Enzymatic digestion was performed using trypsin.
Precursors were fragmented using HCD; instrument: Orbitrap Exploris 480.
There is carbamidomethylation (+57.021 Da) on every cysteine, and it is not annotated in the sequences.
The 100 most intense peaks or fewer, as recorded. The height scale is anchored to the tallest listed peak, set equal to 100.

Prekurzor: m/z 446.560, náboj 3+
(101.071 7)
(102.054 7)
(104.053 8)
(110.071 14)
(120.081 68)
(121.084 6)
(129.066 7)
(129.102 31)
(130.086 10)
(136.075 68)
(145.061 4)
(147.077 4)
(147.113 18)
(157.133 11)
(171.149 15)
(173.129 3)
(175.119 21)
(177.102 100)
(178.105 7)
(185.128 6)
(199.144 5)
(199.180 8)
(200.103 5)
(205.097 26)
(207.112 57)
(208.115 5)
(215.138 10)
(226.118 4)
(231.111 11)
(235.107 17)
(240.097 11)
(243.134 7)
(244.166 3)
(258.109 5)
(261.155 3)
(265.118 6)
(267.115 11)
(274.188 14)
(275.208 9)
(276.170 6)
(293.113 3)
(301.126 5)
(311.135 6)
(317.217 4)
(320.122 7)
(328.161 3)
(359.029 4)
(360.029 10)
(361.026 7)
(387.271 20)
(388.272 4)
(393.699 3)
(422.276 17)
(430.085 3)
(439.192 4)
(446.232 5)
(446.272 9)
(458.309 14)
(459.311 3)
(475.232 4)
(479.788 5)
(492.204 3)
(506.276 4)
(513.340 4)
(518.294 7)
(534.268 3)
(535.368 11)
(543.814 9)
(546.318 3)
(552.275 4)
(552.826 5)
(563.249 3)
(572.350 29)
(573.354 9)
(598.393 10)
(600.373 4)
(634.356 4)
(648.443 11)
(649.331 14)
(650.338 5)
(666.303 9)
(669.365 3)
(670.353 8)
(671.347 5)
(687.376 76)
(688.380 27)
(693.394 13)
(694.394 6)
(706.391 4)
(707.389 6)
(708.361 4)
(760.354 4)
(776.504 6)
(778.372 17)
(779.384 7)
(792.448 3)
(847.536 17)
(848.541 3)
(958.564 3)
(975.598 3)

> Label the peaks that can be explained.
147.113 = y1 | 261.155 = y2 | 518.294 = y5 | 649.331 = y6 | 393.699 = y7(2+) | 475.232 = y8(2+) | 552.275 = b4 | 129.102 = y1-H2O | 130.086 = y1-NH3 | 534.268 = b4-H2O | 101.071 = a1 | 104.053 = Imm-M | 110.071 = Imm-H | 120.081 = Imm-F | 136.075 = Imm-Y | 121.084 = Imm-F 13C | 650.338 = y6 13C

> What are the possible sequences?
QFIYHMSGLNK
Estimated confidence: 99%
Probable co-eluting peptide: AYEQAQLIFKK (3+), giving 235.107 = b2 | 275.208 = y2 | 422.276 = y3 | 492.204 = b4 | 563.249 = b5 | 648.443 = y5 | 776.504 = y6 | 847.536 = y7 | 975.598 = y8